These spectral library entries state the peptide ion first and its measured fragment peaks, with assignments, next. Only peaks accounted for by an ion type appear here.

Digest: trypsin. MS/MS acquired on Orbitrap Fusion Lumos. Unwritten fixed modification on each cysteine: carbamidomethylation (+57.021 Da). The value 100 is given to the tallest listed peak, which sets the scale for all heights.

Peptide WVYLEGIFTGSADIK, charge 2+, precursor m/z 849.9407
120.081	5	imm F
129.102	4	y1-18
130.085	2	y1-17
136.076	18	imm Y
147.113	6	y1
159.077	1	int TG
159.091	23	imm W
215.139	1	int LE-28
235.143	2	int VY-28
242.186	1	y2-18
243.134	3	int LE
249.159	20	int YL-28
258.160	100	a2
260.197	15	y2
263.138	5	int VY
277.154	14	int YL
286.154	64	b2
300.153	5	int LEG
318.183	2	int GIF
331.125	5	int GSAD
375.221	9	y3
406.196	5	int YLE
419.226	3	int GIFT
446.262	6	y4
449.217	23	b3
463.218	6	int YLEG
505.262	2	int VYLE
562.298	3	b4
590.313	21	y6
691.361	23	y7
820.415	2	y8-18
838.429	43	y8
861.450	1	b7
951.511	10	y9
990.528	2	y10-18
1119.571	6	y11-18
1120.561	2	y11-17
1137.577	33	y11
1250.658	20	y12
1395.717	1	y13-18
1413.723	29	y13
1512.789	3	y14
Confidence: 0.99

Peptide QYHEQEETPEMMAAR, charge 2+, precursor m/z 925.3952
104.052	3	imm M
110.071	87	imm H
158.092	5	y1-17
175.119	29	y1
227.103	7	int PE
229.130	5	y2-17
239.114	18	int HE-28
246.154	5	y2
249.097	16	int HE-18
264.134	14	a2
267.107	42	int HE
274.118	26	b2-18
300.165	5	y3-17
301.130	13	int YH
317.193	14	y3
358.141	12	int PEM
377.156	15	int HEQ-18
387.147	6	int EQE
395.166	7	int HEQ
411.176	32	b3-18
412.161	66	b3-17
429.187	39	b3
448.233	11	y4
524.210	9	int HEQE
540.217	9	b4-18
541.202	36	b4-17
558.232	17	b4
579.274	31	y5
668.279	8	b5-18
669.263	18	b5-17
708.315	8	y6
788.340	8	y7-17
798.303	15	b6-17
805.367	98	y7
861.363	7	y14^2
906.411	66	y8
927.352	12	b7-17
1028.399	7	b8-17
1035.459	66	y9
1146.480	13	y10-18
1164.503	59	y10
1274.547	14	y11-18
1275.525	38	y11-17
1292.557	69	y11
1403.581	17	y12-18
1421.596	100	y12
1540.652	16	y13-18
1558.659	88	y13
Confidence: 0.99

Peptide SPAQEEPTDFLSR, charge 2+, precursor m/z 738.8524
157.097	23	a2
169.097	4	int PA
175.119	16	y1
185.092	21	b2
200.103	5	int AQ
230.113	5	int QE-28
238.118	9	b3-18
256.129	17	b3
258.108	4	int QE
262.151	4	y2
297.155	11	int PAQ
375.234	5	y3
384.188	12	b4
513.229	8	b5
522.303	27	y4
637.329	5	y5
642.271	5	b6
835.429	100	y7
946.460	7	y8-18
964.472	37	y8
1075.501	9	y9-18
1093.514	47	y9
1203.559	10	y10-18
1204.547	13	y10-17
1221.574	18	y10
1292.608	25	y11
1389.662	7	y12
Confidence: 0.99

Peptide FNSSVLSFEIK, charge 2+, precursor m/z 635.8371
102.055	2	imm E
120.081	100	imm F
129.102	9	y1-18
130.086	7	y1-17
147.112	16	y1
159.112	1	int SV-28
174.086	2	int NS-28
175.070	2	int SS
185.165	3	int VL-28
187.107	2	int SV
201.123	3	int LS
202.082	5	int NS
207.113	2	int SF-28
213.159	2	int VL
217.097	29	int SF-18
234.123	10	a2
235.108	5	int SF
242.186	2	y2-18
245.092	22	b2-17
256.129	6	int SSV-18
260.196	18	y2
262.118	38	b2
274.140	3	int SSV
277.118	5	int FE
300.192	3	int SVL
331.140	5	b3-18
332.127	3	b3-17
349.150	7	b3
364.149	13	int SFE
371.229	9	y3-18
387.222	3	int SSVL
389.238	9	y3
418.172	3	b4-18
477.235	15	int LSFE
536.306	11	y4
623.337	40	y5
736.422	51	y6
835.494	27	y7
922.523	17	y8
991.551	4	y9-18
1009.554	57	y9
1123.591	14	y10
Confidence: 0.99

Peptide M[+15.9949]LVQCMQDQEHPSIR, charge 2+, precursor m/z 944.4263
101.070	2	imm Q
110.071	9	imm H
175.119	16	y1
197.128	10	b2-64
228.133	6	int VQ
233.131	39	a2
235.117	2	int HP
261.126	39	b2
288.202	4	y2
289.095	4	int QC
296.196	16	b3-64
332.201	3	a3
342.183	4	b3-18
360.194	43	b3
375.234	7	y3
388.164	5	int VQC
420.136	6	int QCM
454.279	3	y4-18
455.261	7	y4-17
472.287	100	y4
488.254	4	b4
501.194	2	int QDQE
535.163	4	int CMQD
592.324	4	y5-17
609.345	42	y5
620.793	3	y10^2
648.278	2	b5
700.799	2	y11^2
738.388	10	y6
764.838	5	y12^2
814.363	7	y13^2
848.429	3	y7-18
849.417	6	y7-17
866.446	45	y7
964.454	4	y8-17
981.473	25	y8
1091.510	12	y9-18
1109.530	25	y9
1240.573	29	y10
1352.566	5	b11-64
1383.577	7	y11-17
1400.603	43	y11
1510.651	17	y12-18
1528.668	32	y12
1627.734	11	y13
Confidence: 0.99

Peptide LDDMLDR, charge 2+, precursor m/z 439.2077
104.052	6	imm M
175.119	44	y1
201.123	55	a2
229.118	22	b2
273.118	8	y2-17
290.144	9	y2
344.146	11	b3
403.227	15	y3
534.274	34	y4
649.293	70	y5
764.323	100	y6
Confidence: 0.99